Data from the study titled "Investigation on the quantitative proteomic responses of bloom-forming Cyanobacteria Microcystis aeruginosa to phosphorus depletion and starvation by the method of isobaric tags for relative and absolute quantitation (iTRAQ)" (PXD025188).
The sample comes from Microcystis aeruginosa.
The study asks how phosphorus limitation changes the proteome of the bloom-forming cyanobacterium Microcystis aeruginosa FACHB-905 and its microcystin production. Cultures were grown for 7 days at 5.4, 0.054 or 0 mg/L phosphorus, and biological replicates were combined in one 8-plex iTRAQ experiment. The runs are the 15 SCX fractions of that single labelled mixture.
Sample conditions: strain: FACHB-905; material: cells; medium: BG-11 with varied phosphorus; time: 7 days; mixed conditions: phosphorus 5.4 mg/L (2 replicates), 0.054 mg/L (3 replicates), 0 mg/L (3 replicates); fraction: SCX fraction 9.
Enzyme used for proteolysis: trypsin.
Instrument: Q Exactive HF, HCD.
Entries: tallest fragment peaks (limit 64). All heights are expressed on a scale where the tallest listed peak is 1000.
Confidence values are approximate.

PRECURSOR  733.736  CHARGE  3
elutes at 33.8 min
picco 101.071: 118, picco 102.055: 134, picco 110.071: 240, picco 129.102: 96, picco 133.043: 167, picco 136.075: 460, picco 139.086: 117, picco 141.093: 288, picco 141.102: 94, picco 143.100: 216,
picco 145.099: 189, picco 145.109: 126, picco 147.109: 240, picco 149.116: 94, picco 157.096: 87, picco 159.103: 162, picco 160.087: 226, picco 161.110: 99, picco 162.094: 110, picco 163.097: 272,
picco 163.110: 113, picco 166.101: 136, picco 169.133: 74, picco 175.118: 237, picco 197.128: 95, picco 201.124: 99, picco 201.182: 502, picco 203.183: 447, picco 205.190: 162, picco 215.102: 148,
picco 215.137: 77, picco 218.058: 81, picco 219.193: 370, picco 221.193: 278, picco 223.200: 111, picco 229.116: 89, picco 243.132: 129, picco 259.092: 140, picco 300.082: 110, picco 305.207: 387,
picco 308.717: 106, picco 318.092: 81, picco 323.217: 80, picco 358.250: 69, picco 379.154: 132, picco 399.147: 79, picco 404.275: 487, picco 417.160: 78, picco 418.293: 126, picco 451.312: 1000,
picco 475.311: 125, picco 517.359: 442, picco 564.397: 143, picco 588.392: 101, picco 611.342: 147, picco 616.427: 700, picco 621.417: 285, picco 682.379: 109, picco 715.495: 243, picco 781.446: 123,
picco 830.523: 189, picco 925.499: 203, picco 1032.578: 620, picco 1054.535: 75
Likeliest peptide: [iTRAQ8plex]-VLVVDSDLEGSC[Carbamidomethyl]GLK[iTRAQ8plex]
Probability correct: 99%
Elemental formula: C81[13C]14H163N23[15N]2O31S
Monoisotopic mass: 2198.2078 Da
Matched intensity: 42%
Bond coverage: 12 of 14
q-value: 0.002
Source protein: Transketolase (MAE_61820, B0JKF0)
Order taken from the database: S6-D7, G10-S11
Fragment ions:
102.055  imm. E
133.043  imm. C(cam)
300.082  internal DSD-H2O
305.207  tag ion
318.092  internal DSD
404.275  b1
417.160  internal VDSD
451.312  y1
517.359  b2
564.397  y2
616.427  b3
621.417  y3
715.495  b4
781.446  y4
830.523  b5
925.499  y6
1032.578  b7
1054.535  y7